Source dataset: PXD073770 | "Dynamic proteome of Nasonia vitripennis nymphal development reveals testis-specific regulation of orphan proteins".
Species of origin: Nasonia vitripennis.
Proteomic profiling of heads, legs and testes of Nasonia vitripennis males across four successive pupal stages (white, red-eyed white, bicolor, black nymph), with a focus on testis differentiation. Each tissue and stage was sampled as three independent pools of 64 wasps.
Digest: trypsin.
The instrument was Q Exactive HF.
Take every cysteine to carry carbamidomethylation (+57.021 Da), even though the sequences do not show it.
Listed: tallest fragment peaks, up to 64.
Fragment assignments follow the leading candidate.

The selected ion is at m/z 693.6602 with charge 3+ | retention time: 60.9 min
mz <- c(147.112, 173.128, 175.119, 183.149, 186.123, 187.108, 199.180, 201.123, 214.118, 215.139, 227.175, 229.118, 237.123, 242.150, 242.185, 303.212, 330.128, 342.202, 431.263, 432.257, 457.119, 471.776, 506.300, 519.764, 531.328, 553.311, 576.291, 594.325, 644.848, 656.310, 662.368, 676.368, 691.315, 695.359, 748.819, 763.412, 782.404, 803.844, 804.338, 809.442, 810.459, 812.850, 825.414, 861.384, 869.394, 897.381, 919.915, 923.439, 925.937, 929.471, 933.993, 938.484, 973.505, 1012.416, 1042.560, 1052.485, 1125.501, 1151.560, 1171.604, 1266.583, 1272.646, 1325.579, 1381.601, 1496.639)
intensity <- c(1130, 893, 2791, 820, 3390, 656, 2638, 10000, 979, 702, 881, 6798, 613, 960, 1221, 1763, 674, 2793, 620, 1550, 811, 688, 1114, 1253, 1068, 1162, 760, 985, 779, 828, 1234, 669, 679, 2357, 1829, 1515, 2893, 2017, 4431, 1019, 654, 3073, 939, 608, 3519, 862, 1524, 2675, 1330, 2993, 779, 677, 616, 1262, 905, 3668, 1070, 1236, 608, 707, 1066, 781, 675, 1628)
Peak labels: {"y1 +R": 175.119, "y2 +K": 303.212, "y3 +E": 432.257, "y4 +V": 531.328, "y5 +M": 662.368, "y6 +T": 763.412, "y7 +C": 923.439, "y8 +E": 1052.485, "y9 +V": 1151.560, "y10 +D": 1266.583, "y11 +D": 1381.601, "y11++": 691.315, "y12 +D": 1496.639, "y12++": 748.819, "y13++ +Q": 812.850, "y14++ +I": 869.394, "y15++ +I": 925.937, "b2 +DI": 229.118, "b3 +I": 342.202, "y13-H2O++": 803.844, "y13-NH3++": 804.338, "a2": 201.123, "internal II-CO": 199.180, "internal II": 227.175, "internal IQ": 242.150, "internal DDV": 330.128}
Possible sequences: {"DIIIQDDDVECTMVEKR": "near certain, 99%"}
Chemical formula: C85H143N23O33S2
Calculated monoisotopic mass: 2077.9660 Da
Precursor mass error: -3.5 ppm
Intensity explained: 60%
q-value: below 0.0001
Precursor neutral mass: 2077.959 Da
Likely interfering peptide: NVTKDHITEIFSTYGNIK [z=3] - y1 147.112, b2 214.118, y4 431.263, y5 594.325, y7 782.404, y8 929.471, y9 1042.560, y10 1171.604, y11 1272.646